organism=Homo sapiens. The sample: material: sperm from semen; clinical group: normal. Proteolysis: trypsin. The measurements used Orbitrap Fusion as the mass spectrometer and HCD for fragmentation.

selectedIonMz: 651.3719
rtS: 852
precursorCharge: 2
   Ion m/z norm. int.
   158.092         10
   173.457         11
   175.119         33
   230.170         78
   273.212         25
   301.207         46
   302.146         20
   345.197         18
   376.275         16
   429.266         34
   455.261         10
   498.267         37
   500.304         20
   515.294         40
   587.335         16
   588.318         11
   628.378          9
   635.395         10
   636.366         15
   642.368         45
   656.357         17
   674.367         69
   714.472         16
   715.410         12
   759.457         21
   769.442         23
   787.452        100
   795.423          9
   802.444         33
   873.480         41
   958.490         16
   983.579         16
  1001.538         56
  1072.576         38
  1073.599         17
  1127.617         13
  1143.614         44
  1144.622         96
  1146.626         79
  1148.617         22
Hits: {"[TMT6plex]-AQASSIPVGSR": "99%"}
Formula: C52[13C]4H97N16[15N]O18 | Calculated mass: 1300.7302 Da | Mass error: -0.7 ppm | Matched intensity: 65% | Cleavages seen: 8 of 10 | Protein: Tubulin-folding cofactor B (TBCB, Q99426) | Residues: 154-164 | Precursor neutral mass: 1300.729 Da
Matched peaks: 158.092: y_1-17, 175.119: y_1, 230.170: cleaved tag, 273.212: a_1, 301.207: b_1, 302.146: y_3-17, 429.266: b_2, 498.267: y_5-17, 500.304: b_3, 515.294: y_5, 587.335: b_4, 628.378: y_6, 642.368: prec-18^2, 656.357: b_5-18, 674.367: b_5, 715.410: y_7, 759.457: a_6, 769.442: b_6-18, 787.452: b_6, 802.444: y_8, 873.480: y_9, 983.579: b_8, 1001.538: y_10, 1127.617: b_10